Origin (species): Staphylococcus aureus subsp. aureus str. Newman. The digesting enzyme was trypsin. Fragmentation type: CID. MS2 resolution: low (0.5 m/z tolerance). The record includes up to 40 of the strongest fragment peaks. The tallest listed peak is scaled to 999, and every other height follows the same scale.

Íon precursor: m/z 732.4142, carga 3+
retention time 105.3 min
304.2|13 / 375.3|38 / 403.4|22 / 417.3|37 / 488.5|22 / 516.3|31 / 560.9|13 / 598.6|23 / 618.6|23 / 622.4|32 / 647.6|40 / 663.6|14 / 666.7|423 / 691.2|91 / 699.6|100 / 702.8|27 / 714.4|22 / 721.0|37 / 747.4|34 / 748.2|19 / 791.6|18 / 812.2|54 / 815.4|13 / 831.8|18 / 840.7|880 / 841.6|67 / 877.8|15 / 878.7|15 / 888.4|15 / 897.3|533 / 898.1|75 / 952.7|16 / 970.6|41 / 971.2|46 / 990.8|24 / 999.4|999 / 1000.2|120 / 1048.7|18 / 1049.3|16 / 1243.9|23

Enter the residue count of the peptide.
It has 20 residues.

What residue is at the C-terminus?
Arginine, symbol R.

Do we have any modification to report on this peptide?
Yes. Modification list: a heavy SILAC label on K19 and a heavy SILAC label on R20.

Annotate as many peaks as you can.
{"1243.9": "y11", "622.4": "y11++", "691.2": "y12++", "747.4": "y13++", "812.2": "y14++", "840.7": "y15++", "897.3": "y16++", "598.6": "y16+++", "970.6": "y17++", "647.6": "y17+++", "999.4": "y18++", "666.7": "y18+++", "699.6": "y19+++", "403.4": "b4", "375.3": "a4", "488.5": "a5"}

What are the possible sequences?
1) VVGFIGELHPILAADNDLK(+8)R(+10) (99%)

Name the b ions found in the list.
b4.

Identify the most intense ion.
m/z 999.4 is assigned as y18++, that is, the last 18 residues (GFIGELHPILAADNDLKR), charge 2+.